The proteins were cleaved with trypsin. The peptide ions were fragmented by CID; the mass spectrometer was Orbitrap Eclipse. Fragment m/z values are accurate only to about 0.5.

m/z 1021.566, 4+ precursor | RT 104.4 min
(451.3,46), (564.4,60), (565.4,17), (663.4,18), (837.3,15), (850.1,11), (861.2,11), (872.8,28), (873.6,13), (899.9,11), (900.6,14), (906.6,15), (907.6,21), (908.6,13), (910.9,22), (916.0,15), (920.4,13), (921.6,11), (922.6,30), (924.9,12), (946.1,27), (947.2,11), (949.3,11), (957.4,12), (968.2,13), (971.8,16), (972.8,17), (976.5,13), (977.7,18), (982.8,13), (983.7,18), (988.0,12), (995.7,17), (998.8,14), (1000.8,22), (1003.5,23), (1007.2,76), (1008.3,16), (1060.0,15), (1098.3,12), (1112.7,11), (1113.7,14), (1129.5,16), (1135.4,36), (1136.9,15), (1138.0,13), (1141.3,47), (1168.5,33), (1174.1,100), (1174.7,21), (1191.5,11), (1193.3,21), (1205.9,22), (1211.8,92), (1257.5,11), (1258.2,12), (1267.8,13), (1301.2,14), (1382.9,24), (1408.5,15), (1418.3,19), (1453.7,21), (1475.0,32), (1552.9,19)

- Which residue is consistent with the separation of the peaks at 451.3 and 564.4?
  The step is 113.1; leucine or isoleucine (L/I) has residue mass 113.1 and matches it.

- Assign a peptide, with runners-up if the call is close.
  1) [+304.2071]-VYLASLETLDNGK[+304.2071]PFQESYALDLDEVIK[+304.2071], 99%

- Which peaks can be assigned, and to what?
  y1	451.3
y2	564.4
y2 iso1	565.4
y3	663.4
y12^2	850.1
y5	907.6
y5 iso1	908.6
y14^2	988.0
y6-NH3	1003.5
b13^2	1007.2
b15^2 or y25-H2O^3	1129.5
y7 or y25^3	1135.4
b16^2	1193.3
b18^2	1301.2
b19^2	1382.9
b20^2	1418.3
b21^2	1475.0
y11-NH3 or a12	1552.9

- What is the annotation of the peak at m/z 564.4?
  The ion at m/z 564.4 is y2, corresponding to the last 2 residues (IK), charge 1+.

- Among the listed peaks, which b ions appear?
  b13, b16, b18, b19, b20 and b21.

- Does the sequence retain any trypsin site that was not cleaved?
  No, none.